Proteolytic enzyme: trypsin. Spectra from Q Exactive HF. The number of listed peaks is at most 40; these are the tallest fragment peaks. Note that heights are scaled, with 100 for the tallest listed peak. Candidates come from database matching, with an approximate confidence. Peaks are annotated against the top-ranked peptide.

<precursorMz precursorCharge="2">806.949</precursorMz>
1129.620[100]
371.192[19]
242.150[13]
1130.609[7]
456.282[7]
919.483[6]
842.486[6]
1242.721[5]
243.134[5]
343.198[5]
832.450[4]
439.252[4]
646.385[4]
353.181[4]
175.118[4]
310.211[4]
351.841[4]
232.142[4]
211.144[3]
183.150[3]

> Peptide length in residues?
Length: 16 residues.

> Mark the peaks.
y1 175.118, y2 232.142, y6 646.385, y8 832.450, y9 919.483, y11 1129.620, y12 1242.721, b3 242.150, b4 371.192, b4-H2O 353.181, a4 343.198, int(LP-CO) 183.150, int(LP) 211.144, int(LE) 243.134

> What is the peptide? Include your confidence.
AGLELPLSADSLTIGR 0.99

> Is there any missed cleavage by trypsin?
None present.

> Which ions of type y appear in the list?
y1, y2, y6, y8, y9, y11 and y12.

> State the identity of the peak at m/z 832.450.
The ion y8 accounts for m/z 832.450: the last 8 residues (ADSLTIGR), charge 1+.